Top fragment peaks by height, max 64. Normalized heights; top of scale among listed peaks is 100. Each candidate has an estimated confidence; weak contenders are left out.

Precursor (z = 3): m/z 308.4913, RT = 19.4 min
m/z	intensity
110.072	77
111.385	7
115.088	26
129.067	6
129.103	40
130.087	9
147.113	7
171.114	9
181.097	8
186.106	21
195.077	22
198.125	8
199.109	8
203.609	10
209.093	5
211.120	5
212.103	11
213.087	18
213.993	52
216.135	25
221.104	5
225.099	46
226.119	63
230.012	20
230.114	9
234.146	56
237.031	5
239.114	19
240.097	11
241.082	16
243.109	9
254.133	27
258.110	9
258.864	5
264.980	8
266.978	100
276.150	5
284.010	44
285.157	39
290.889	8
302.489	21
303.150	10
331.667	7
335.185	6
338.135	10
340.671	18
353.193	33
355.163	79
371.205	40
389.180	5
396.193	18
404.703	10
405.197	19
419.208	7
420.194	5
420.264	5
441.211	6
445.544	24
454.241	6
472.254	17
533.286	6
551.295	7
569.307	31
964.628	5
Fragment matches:
| m/z | ion |
|---|---|
| 355.163 | b3 |
| 110.072 | imm(H) |
| 226.119 | b2 |
| 234.146 | y2 |
| 225.099 | HS internal |
| 371.205 | y3 |
| 129.103 | y1-H2O |
| 285.157 | y5 2+ |
| 353.193 | y3-H2O |
| 569.307 | y5 |
| 216.135 | y2-H2O |
| 302.489 | parent-H2O 3+ |
| 186.106 | y3 2+ |
| 405.197 | y7-NH3 2+ |
| 239.114 | TH internal |
| 340.671 | y6-H2O 2+ |
| 472.254 | y4 |
| 240.097 | QE-H2O internal |
| 404.703 | y7-H2O 2+ |
| 338.135 | b3-NH3 |
| 230.114 | QE-CO internal |
| 258.110 | QE internal |
| 171.114 | PT-CO internal |
| 130.087 | y1-NH3 |
| 199.109 | PT internal |
| 181.097 | PT-H2O internal |
| 198.125 | a2 |
| 147.113 | y1 |
| 551.295 | y5-H2O |
| 454.241 | y4-H2O |
| 221.104 | TH-H2O internal |
| 389.180 | b7 2+ |
| 211.120 | TH-CO internal |
| 276.150 | y5-H2O 2+ |
| 209.093 | b2-NH3 |
First choice: PQEPTHSK (confidence 0.99)
Modifications: none
Monoisotopic mass: 922.4508 Da
Mass error: +1.3 ppm
Bonds covered: 6 of 7
Stretches of unproven order: P1-Q2

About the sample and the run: The sample was obtained from Homo sapiens. Fragmented using HCD.